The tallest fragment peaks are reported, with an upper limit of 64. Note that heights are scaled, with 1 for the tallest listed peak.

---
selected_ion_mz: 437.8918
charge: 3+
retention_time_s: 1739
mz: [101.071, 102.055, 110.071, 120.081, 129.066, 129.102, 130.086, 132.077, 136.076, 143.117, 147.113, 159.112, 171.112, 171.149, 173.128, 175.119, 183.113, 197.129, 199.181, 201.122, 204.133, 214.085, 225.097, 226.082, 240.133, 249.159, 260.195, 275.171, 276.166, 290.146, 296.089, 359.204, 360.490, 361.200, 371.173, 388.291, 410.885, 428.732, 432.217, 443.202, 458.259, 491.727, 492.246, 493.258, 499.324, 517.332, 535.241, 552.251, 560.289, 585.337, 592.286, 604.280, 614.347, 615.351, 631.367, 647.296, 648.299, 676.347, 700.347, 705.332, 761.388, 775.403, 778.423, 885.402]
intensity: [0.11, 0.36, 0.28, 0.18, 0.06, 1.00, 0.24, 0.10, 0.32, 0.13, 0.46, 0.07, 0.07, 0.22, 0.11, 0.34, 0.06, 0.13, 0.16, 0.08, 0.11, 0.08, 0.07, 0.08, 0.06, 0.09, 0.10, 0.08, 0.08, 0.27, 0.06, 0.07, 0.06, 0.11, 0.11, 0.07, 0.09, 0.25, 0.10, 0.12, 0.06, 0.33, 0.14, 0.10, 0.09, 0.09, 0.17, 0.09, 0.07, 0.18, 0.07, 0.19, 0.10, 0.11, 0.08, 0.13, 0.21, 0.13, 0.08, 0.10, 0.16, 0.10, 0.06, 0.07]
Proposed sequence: KFM[Oxidation]EENEKLK
Match probability: 99%
Modifications: oxidation on M3; Theoretical neutral mass: 1310.6540 Da; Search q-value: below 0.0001; Protein's organism: Mus musculus
Identified fragments: 129.10 y1-H2O; 147.11 y1; 102.06 immonium E; 130.09 y1-NH3; 120.08 immonium F; 432.22 precursor-NH3 3+; 260.20 y2; 614.35 y5-NH3; 552.25 b4; 499.32 y4-H2O; 517.33 y4; 276.17 b2; 631.37 y5; 560.29 y9-CH4SO 2+; 359.20 b3-CH4SO; 388.29 y3; 592.29 y9 2+

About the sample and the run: Species: Mus musculus. Sample conditions: genotype: wild type; material: lung; extract: integral membrane fraction (carbonate-extracted); time: adult. Protease: trypsin.